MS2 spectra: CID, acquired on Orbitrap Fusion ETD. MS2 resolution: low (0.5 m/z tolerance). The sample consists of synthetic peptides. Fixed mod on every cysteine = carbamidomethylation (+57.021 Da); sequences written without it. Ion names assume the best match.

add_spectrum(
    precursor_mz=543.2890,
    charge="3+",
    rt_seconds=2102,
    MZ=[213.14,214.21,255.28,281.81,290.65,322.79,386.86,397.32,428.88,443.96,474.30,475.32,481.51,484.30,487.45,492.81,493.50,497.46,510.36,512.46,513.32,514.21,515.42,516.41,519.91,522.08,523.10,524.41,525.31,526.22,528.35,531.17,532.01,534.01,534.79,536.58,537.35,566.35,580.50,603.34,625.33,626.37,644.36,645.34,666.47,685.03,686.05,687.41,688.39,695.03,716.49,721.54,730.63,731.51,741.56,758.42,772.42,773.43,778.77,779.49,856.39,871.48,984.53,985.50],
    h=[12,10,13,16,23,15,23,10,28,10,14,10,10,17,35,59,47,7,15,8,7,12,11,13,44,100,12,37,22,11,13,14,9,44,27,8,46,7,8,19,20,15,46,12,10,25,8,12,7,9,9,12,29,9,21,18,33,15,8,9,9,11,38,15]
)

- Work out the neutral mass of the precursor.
  Taking the proton mass 1.00728 off the m/z and then multiplying by 3 gives 1626.845 Da.

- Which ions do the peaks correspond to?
  y3 at 397.32, y4 at 510.36, y5 at 625.33, y6 at 772.42, y6 2+ at 386.86, y8 at 984.53, y8 2+ at 492.81, y9 2+ at 566.35, y11 2+ at 666.47, y12 2+ at 730.63, y12 3+ at 487.45, y13 2+ at 778.77, y13 3+ at 519.91, b5 at 497.46, b6 at 644.36, b6 2+ at 322.79, b8 at 856.39, b8 2+ at 428.88, b12 2+ at 685.03, b13 2+ or b7 at 741.56, precursor-H2O 3+ at 537.35, b6 M+1 at 645.34, y6 M+1 at 773.43

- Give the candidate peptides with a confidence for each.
  APKISM[Oxidation]PDFDLHLK (99%)

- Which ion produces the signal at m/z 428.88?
  The m/z 428.88 peak is b8 2+, meaning the first 8 residues (APKISMPD), charge 2+.